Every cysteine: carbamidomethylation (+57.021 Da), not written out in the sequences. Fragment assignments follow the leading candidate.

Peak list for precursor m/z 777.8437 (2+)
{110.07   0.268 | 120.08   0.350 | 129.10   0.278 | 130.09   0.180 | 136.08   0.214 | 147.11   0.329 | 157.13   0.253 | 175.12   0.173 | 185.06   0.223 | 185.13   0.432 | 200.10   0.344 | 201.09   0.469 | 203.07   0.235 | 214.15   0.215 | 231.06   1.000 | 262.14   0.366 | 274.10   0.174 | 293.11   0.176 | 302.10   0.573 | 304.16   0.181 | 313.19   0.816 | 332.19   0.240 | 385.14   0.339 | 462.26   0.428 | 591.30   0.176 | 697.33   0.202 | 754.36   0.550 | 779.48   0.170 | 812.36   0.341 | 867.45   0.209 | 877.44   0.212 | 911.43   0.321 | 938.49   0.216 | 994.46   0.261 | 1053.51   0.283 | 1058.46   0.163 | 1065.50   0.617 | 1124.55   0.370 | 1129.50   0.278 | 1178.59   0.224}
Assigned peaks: 147.11 y1; 262.14 y2; 462.26 y4; 591.30 y5; 754.36 y6; 867.45 y7; 938.49 y8; 1053.51 y9; 1124.55 y10; 231.06 b2; 302.10 b3; 129.10 y1-H2O; 130.09 y1-NH3; 203.07 a2; 274.10 a3; 157.13 internal-AI-CO; 185.13 internal-AI; 201.09 internal-AE; 293.11 internal-YE; 136.08 immonium Y
Candidate: DDAEADAIYESIDK
Match confidence: 99%
Mods: none | Precursor mass error: -0.3 ppm | Matched intensity: 54% | Bonds covered: 11 of 13 | Observed mass: 1553.673 Da | Stretches of unproven order: S11-I12

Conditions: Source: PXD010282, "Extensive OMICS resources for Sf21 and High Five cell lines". The study's record names Spodoptera frugiperda and Trichoplusia ni. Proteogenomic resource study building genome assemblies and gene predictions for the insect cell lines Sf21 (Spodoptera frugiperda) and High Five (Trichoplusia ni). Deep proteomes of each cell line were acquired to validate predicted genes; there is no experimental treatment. Digestion of the proteins employed trypsin. Charge deconvolution was applied to those fragments whose charge was readable.